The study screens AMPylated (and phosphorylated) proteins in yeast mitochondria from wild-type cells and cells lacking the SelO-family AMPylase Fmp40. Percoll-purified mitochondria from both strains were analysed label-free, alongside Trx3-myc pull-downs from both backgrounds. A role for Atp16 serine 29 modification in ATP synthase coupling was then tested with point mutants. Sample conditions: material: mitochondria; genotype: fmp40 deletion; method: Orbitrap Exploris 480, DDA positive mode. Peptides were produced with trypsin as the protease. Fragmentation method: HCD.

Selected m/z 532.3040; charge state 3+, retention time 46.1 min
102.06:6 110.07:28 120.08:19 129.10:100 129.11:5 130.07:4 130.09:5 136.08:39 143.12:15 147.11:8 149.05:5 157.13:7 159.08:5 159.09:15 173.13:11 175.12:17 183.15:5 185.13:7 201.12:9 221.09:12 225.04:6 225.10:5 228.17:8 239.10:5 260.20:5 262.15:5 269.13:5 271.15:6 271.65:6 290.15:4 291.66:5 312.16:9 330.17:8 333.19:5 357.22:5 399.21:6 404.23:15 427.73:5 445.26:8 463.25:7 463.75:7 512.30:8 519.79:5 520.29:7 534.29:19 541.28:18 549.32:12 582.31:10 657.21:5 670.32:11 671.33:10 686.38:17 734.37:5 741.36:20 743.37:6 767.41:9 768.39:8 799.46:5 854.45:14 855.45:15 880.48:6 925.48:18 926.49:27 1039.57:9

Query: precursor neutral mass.
That works out to 1593.890 Da: (m/z − 1.00728) × 3.

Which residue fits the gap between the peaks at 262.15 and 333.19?
Gap: 71.04 | Match: alanine (A) | Residue mass: 71.04

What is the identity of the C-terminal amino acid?
Arginine [R].

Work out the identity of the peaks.
immonium E 102.06
immonium H 110.07
immonium R 129.11
y1 175.12
b2 228.17
y2 262.15
y5++ 271.15
int ESI-H2O 312.16
int ESI 330.17
y3 333.19
b3 357.22
y4 404.23
y8++ 427.73
y9++ 463.25
y9++ isotope 463.75
y10++ 519.79
y5 541.28
y6 670.32
y7 741.36
y8 854.45
y8 isotope 855.45
y9 925.48

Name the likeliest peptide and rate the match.
VKESIIALAEHAASR (99%)

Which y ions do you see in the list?
y1, y2, y3, y4, y5, y6, y7, y8, y9 and y10.

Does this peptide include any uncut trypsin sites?
No cut occurred after K2, so the count is 1.